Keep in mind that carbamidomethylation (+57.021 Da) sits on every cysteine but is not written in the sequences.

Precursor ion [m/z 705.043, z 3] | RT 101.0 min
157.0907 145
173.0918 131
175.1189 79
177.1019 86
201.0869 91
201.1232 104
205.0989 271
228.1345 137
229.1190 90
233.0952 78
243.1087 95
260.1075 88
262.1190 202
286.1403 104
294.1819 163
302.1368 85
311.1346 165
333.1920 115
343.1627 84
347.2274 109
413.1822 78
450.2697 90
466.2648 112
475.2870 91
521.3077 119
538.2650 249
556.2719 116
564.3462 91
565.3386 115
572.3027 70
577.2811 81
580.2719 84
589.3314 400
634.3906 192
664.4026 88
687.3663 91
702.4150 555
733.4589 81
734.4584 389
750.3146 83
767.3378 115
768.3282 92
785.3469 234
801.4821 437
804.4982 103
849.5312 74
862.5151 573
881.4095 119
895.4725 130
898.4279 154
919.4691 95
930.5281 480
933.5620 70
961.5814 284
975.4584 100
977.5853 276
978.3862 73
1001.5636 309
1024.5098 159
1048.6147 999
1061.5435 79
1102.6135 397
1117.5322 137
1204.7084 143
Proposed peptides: {"EAQNLNDLLTAEVLNQSIK": 0.99}
Molecular formula: C90H153N25O33
Intensity explained: 39%
Bonds covered: 12 of 18
Measured neutral mass: 2112.107 Da
Labelled peaks: a2 173.0918, b2 201.0869, internal TAE 302.1368, b3-H2O 311.1346, internal LND 343.1627, y3 347.2274, y4 475.2870, b5-H2O 538.2650, b5 556.2719, y5-NH3 572.3027, y5 589.3314, y6 702.4150, b7-H2O 767.3378, b7 785.3469, y7 801.4821, b8-NH3 881.4095, b8 898.4279, y8 930.5281, y9 1001.5636, y10 1102.6135
Probably mixed in: TMMYQHADMAGAAVIAGVFK [z=3] - b2 233.0952, y2 294.1819, y4 450.2697, y5 521.3077, y6 634.3906, y7 733.4589, y8 804.4982, b8 978.3862

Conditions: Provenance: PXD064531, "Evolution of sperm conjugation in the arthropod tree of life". Experimental condition: organism: Cuerna striata; material: spermatostyles (pooled from several males); extract: SDS-PAGE gel slice, in-gel tryptic digest; fraction: gel slice 3. Proteins were cut into peptides with trypsin. For these measurements the instrument was Orbitrap Fusion Lumos.